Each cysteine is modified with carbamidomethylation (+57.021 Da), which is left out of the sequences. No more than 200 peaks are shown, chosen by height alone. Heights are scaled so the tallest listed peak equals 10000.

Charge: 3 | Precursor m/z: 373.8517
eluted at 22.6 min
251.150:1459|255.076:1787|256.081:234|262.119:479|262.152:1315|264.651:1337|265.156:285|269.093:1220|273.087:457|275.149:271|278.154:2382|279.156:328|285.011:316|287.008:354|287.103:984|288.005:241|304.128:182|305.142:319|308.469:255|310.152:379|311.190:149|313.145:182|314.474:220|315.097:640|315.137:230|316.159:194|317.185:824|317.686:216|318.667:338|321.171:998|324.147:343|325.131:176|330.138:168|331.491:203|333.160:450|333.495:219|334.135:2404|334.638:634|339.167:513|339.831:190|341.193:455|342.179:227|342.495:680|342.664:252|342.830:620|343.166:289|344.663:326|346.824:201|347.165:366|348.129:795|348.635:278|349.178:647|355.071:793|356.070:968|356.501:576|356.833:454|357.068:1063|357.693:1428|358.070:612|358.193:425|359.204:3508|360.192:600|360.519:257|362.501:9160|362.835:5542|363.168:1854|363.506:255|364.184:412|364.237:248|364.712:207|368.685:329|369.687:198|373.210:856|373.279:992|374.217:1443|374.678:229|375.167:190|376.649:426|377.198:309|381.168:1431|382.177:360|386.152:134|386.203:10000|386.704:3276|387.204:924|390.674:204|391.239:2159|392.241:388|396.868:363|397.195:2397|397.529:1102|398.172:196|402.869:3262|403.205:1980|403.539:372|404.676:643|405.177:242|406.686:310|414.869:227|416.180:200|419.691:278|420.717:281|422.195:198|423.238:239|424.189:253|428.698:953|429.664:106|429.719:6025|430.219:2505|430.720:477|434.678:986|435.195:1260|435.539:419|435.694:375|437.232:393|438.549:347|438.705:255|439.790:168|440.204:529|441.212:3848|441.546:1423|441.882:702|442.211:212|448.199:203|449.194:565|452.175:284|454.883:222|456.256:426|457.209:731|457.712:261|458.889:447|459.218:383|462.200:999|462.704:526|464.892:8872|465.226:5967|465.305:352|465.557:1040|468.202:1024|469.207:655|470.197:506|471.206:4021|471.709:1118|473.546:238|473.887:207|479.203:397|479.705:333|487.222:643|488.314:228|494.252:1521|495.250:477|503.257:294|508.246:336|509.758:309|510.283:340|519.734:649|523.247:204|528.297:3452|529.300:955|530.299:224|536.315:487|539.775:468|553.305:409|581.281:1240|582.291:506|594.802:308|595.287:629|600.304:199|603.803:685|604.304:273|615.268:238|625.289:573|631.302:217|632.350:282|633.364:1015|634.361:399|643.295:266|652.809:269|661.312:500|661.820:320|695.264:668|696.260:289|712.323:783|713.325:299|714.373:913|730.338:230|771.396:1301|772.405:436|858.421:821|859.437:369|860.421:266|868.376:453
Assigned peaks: 278.154 is y2, 391.239 is y3, 528.297 is y4, 264.651 is y4^2+, 714.373 is y5, 357.693 is y5^2+, 771.396 is y6, 386.203 is y6^2+, 858.421 is y7, 429.719 is y7^2+, 503.257 is y8^2+, 262.119 is b2, 487.222 is b8^2+, 510.283 is y4-H2O, 349.178 is y5-NH3^2+, 420.717 is y7-H2O^2+, 494.252 is y8-H2O^2+, 381.168 is int. GWH, 437.232 is int. WHL, 468.202 is int. SGWH, 265.156 is y4^2+ iso1, 279.156 is y2 iso1, 358.193 is y5^2+ iso1, 386.704 is y6^2+ iso1, 387.204 is y6^2+ iso2, 392.241 is y3 iso1, 430.219 is y7^2+ iso1, 430.720 is y7^2+ iso2, 469.207 is int. SGWH iso1, 529.300 is y4 iso1, 530.299 is y4 iso2, 772.405 is y6 iso1
Candidate: NFSGWHLMK (0.99)
PTMs: none
Share of listed intensity explained: 28%
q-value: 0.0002
Measured neutral mass: 1118.533 Da
Peptide ends: one end was not made by the enzyme

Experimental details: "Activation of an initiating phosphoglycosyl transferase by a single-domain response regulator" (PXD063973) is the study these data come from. Species: Myxococcus xanthus DK 1622. Experimental condition: strain: DK1622 background; material: cells. Enzymatic digestion was performed using trypsin. MS2 spectra: HCD, acquired on Orbitrap Exploris 480.